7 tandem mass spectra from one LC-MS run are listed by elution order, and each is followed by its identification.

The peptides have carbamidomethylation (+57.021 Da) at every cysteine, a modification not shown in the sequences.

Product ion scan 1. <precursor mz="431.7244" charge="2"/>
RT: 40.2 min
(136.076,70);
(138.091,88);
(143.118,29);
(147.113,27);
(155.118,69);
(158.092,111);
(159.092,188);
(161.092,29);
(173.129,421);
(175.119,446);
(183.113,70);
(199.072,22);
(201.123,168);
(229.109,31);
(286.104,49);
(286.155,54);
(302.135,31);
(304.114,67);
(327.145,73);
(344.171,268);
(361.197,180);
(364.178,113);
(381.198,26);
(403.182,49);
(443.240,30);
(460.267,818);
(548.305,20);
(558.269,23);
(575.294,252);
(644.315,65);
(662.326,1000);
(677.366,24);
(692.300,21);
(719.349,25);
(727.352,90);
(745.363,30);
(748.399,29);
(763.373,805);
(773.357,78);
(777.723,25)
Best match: VTSDVWR
Confidence: 0.99
Mods: none
Peak annotations:
mz,ion
158.092,y1-NH3
159.092,W immonium
173.129,a2
175.119,y1
183.113,b2-H2O
201.123,b2
286.104,int(TSD-H2O)
286.155,int(VW)
302.135,int(SDV)
304.114,int(TSD)
344.171,y2-NH3
361.197,y2
403.182,b4
443.240,y3-NH3
460.267,y3
558.269,y4-NH3
575.294,y4
644.315,y5-H2O
662.326,y5
745.363,y6-H2O
763.373,y6

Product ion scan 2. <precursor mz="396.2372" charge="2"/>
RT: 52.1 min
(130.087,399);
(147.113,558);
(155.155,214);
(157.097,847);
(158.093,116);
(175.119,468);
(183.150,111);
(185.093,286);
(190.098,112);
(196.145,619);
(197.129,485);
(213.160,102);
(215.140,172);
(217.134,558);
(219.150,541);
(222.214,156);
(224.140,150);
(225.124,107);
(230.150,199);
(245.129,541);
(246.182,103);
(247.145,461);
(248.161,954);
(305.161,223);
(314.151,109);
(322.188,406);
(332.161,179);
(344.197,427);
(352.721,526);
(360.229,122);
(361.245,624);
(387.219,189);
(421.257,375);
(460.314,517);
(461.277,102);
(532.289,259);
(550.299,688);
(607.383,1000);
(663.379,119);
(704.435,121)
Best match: SPFVLTK
Confidence: 0.99
Mods: none
Peak annotations:
mz,ion
130.087,y1-NH3
147.113,y1
157.097,a2
185.093,b2
197.129,int(LT-H2O)
213.160,int(VL)
215.140,int(LT)
217.134,int(PF-CO)
219.150,int(FV-CO)
230.150,y2-H2O
245.129,int(PF)
247.145,int(FV)
248.161,y2
314.151,b3-H2O
332.161,b3
344.197,int(PFV)
352.721,y6(2+)
360.229,int(FVL)
361.245,y3
460.314,y4
461.277,int(FVLT)
607.383,y5
704.435,y6

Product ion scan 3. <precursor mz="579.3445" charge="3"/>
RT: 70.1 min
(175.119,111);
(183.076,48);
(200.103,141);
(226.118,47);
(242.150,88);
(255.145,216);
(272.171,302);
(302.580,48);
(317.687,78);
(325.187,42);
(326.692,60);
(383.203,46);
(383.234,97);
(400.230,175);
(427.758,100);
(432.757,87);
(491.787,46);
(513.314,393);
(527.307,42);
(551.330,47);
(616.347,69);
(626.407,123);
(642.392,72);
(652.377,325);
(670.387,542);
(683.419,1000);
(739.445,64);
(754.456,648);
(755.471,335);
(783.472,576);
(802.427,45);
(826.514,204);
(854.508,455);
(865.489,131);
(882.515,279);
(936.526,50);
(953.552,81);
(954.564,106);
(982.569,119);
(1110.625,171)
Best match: RPITTTLAQAGLLQPR
Confidence: 0.99
Mods: none
Peak annotations:
mz,ion
175.119,y1
200.103,int(AQ)
226.118,int(QP)
242.150,int(LQ)
255.145,y2-NH3
272.171,y2
326.692,b6-H2O(2+)
383.203,y3-NH3
383.234,b7-H2O(2+)
400.230,y3
427.758,b8(2+)
491.787,b9(2+)
513.314,y4
527.307,b10(2+)
551.330,b5-H2O
642.392,a6
652.377,b6-H2O
670.387,b6
683.419,y6
754.456,y7
783.472,b7
826.514,a8
854.508,b8
865.489,y8-NH3
882.515,y8
936.526,y9-NH3
953.552,y9
982.569,b9
1110.625,b11

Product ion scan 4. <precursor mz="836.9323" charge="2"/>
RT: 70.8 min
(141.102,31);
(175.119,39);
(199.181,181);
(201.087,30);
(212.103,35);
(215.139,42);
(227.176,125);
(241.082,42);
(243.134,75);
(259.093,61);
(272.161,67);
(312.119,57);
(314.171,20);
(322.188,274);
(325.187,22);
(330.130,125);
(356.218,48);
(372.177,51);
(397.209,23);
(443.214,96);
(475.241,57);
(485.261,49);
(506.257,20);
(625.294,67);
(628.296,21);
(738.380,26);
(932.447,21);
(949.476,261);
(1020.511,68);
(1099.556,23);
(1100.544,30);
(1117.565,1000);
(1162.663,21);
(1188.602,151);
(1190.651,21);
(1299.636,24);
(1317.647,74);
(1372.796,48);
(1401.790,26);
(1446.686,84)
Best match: IIEEAPAPNISTDFR
Confidence: 0.99
Mods: none
Peak annotations:
mz,ion
175.119,y1
199.181,a2
201.087,int(EA)
212.103,int(PN)
215.139,int(IE-CO)
227.176,b2
241.082,int(EE-H2O)
243.134,int(IE)
259.093,int(EE)
312.119,int(EEA-H2O)
322.188,y2
325.187,int(PNI)
330.130,int(EEA)
356.218,b3
372.177,int(IEE)
443.214,int(IEEA)
475.241,y8(2+)
485.261,b4
625.294,y5
628.296,int(PNISTD)
738.380,y6
932.447,y8-NH3
949.476,y8
1020.511,y9
1099.556,y10-H2O
1100.544,y10-NH3
1117.565,y10
1188.602,y11
1299.636,y12-H2O
1317.647,y12
1446.686,y13

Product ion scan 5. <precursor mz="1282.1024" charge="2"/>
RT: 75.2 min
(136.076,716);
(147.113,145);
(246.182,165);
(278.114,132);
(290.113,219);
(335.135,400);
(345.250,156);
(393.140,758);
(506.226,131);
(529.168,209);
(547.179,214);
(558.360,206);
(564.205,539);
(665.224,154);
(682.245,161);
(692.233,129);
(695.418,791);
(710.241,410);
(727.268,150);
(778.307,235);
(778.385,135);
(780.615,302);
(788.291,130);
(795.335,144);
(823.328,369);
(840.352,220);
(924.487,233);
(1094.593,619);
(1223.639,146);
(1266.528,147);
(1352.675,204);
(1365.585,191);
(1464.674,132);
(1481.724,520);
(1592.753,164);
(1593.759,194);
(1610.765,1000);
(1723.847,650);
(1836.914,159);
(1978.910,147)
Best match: NGYNDYLIEEEEGINDHNVVVK
Confidence: 0.99
Mods: none
Peak annotations:
mz,ion
136.076,Y immonium
147.113,y1
246.182,y2
278.114,int(YN)
335.135,b3
345.250,y3
393.140,int(YND)
506.226,int(NDYL)
547.179,b5-NH3
558.360,y5
564.205,b5
695.418,y6
710.241,b6-NH3
727.268,b6
823.328,b7-NH3
840.352,b7
924.487,y8
1094.593,y10
1223.639,y11
1352.675,y12
1481.724,y13
1592.753,y14-H2O
1593.759,y14-H2O 13C
1610.765,y14
1723.847,y15

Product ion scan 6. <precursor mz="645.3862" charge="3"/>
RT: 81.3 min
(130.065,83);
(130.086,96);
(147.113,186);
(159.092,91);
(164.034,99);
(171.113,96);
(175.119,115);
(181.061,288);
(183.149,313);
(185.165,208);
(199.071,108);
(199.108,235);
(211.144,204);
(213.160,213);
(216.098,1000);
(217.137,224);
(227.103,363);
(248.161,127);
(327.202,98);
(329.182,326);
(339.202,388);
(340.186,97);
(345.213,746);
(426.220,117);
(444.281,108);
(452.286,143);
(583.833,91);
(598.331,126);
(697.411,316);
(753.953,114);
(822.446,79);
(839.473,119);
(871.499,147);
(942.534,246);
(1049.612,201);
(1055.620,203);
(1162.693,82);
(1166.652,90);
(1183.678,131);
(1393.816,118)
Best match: SQLVLPIQLANANKVPTK
Confidence: 0.99
Mods: none
Peak annotations:
mz,ion
130.086,y1-NH3
147.113,y1
171.113,int(PT-CO)
183.149,int(LP-CO)
185.165,int(LV-CO)
199.071,b2-NH3
199.108,int(PT)
211.144,int(LP)
213.160,int(LV)
216.098,b2
248.161,y2
327.202,y3-H2O
329.182,b3
339.202,int(PIQ)
345.213,y3
444.281,y4
452.286,int(LPIQ)
583.833,y11-NH3(2+)
697.411,y13(2+)
753.953,y14(2+)
871.499,y8
942.534,y9
1055.620,y10
1166.652,y11-NH3
1183.678,y11
1393.816,y13

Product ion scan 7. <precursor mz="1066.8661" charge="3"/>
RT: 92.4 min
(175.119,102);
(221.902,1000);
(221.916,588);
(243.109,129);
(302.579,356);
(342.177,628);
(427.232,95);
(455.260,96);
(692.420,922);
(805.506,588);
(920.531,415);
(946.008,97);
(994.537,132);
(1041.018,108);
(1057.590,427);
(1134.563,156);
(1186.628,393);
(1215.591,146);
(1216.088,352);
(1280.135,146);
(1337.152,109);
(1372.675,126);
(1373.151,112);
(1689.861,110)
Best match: VNQIADKYWDLYSSESLEHDLPGHLLR
Confidence: 0.90
Mods: none
Peak annotations:
mz,ion
175.119,y1
243.109,int(NQ)
342.177,b3
427.232,int(NQIA)
455.260,b4
692.420,y6
805.506,y7
920.531,y8
1041.018,y18(2+)
1057.590,y9
1186.628,y10
1215.591,y20(2+)
1216.088,y20(2+) 13C
1337.152,y22(2+)
1372.675,y23(2+)
1689.861,y15

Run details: Species sampled: Cajanus cajan. Sample conditions: material: leaf. Cleaved with trypsin. Measurements were performed with Q Exactive HF as the instrument.